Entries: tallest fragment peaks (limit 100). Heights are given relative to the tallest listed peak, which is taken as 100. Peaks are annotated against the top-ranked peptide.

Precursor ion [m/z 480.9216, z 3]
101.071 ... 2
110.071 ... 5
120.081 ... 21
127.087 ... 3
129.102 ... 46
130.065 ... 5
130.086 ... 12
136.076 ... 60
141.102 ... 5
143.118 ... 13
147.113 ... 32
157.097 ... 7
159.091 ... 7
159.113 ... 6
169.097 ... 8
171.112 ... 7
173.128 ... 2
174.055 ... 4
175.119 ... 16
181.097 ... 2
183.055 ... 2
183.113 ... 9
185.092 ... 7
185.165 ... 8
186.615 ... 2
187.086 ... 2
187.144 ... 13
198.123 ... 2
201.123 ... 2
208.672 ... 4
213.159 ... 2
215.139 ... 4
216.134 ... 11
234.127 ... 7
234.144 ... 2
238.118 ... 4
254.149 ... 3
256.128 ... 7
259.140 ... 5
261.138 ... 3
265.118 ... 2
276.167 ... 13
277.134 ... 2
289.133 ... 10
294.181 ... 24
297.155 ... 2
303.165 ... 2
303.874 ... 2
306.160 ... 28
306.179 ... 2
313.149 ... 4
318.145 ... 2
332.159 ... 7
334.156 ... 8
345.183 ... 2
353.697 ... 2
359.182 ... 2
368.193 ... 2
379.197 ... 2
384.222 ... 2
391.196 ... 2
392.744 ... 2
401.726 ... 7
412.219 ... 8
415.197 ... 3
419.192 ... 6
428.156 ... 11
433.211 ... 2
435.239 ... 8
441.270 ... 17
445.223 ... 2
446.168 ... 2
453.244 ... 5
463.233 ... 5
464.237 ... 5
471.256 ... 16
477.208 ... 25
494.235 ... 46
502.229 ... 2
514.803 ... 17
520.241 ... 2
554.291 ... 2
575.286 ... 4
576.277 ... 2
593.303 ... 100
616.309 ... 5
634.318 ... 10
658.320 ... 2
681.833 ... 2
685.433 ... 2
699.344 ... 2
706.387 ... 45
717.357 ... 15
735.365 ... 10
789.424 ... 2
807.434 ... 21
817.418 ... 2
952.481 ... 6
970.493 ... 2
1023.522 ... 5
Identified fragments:
175.119 y1
276.167 y2
494.235 y3
593.303 y4
297.155 y4^2+
706.387 y5
353.697 y5^2+
807.434 y6
970.493 y7
216.134 b2
303.165 b3
471.256 b5
634.318 b6
735.365 b7
259.140 y2-NH3
477.208 y3-NH3
576.277 y4-NH3
345.183 y5-NH3^2+
789.424 y6-H2O
952.481 y7-H2O
1023.522 y8-H2O
198.123 b2-H2O
453.244 b5-H2O
616.309 b6-H2O
717.357 b7-H2O
359.182 b7-H2O^2+
141.102 PA-CO internal
157.097 SP-CO internal
169.097 PA internal
185.092 SP internal
185.165 LV-CO internal
187.144 TL-CO internal
213.159 LV internal
215.139 TL internal
238.118 SPA-H2O internal
256.128 SPA internal
265.118 YT internal
318.145 VW[Dioxidation] internal
332.159 PAY internal
384.222 KSPA internal
419.192 VW[Dioxidation]T internal
433.211 PAYT internal
136.076 Imm-Y
159.091 Imm-W
Hits:
#1 SKSPAYTLVW[Dioxidation]TR (fairly high, 90%)
Chemical formula: C65H101N17O20
Error: +1.5 ppm
Intensity explained: 58%
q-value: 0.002
Source protein: Basement membrane-specific heparan sulfate proteoglycan core protein (HSPG2, P98160)
Taxon: Homo sapiens
Residues whose order the peaks leave open: S1-K2, P4-A5

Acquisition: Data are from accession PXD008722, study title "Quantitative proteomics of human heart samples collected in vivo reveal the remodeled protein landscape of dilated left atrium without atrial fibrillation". In terms of species, the sample is from Homo sapiens. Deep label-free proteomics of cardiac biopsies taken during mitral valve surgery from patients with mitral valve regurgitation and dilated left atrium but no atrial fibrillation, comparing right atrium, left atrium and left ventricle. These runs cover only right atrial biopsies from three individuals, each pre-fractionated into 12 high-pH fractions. Recorded for this sample: material: right atrium biopsy; clinical group: mitral valve regurgitation; fraction: 6. Proteolysis: trypsin. Tandem mass spectra were obtained on Q Exactive by means of HCD fragmentation.